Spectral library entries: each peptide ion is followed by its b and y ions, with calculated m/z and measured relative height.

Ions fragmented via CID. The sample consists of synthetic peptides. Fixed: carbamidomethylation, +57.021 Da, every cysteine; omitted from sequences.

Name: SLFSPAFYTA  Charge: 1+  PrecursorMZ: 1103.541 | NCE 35
435.2238 : 21 = b4
501.2344 : 21 = y4
532.2766 : 21 = b5
603.3137 : 144 = b6
669.3243 : 999 = y6
750.3821 : 463 = b7
756.3563 : 402 = y7
903.4247 : 175 = y8
913.4454 : 968 = b8
1014.4931 : 659 = b9

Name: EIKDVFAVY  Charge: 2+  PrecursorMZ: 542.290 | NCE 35
182.0812 : 709 = y1
243.1339 : 23 = b2
281.1496 : 314 = y2
352.1867 : 58 = y3
371.2289 : 35 = b3
402.2185 : 93 = b7 2+
451.7527 : 999 = b8 2+
499.2551 : 105 = y4
585.3243 : 46 = b5
713.3505 : 23 = y6
732.3926 : 58 = b6
803.4298 : 441 = b7
841.4454 : 81 = y7
902.4982 : 767 = b8

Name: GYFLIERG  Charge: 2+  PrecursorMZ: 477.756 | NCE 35
221.0921 : 150 = b2
232.1404 : 180 = y2
361.1830 : 480 = y3
368.1605 : 969 = b3
440.2398 : 999 = b7 2+
449.2451 : 120 = y7 2+
474.2671 : 120 = y4
481.2445 : 10 = b4
587.3511 : 370 = y5
594.3286 : 360 = b5
723.3712 : 80 = b6
734.4196 : 370 = y6

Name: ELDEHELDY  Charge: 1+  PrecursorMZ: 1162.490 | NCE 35
624.2624 : 260 = b5
676.2937 : 160 = y5
753.3050 : 589 = b6
805.3363 : 130 = y6
866.3890 : 669 = b7
920.3632 : 90 = y7
981.4160 : 999 = b8
1033.4473 : 30 = y8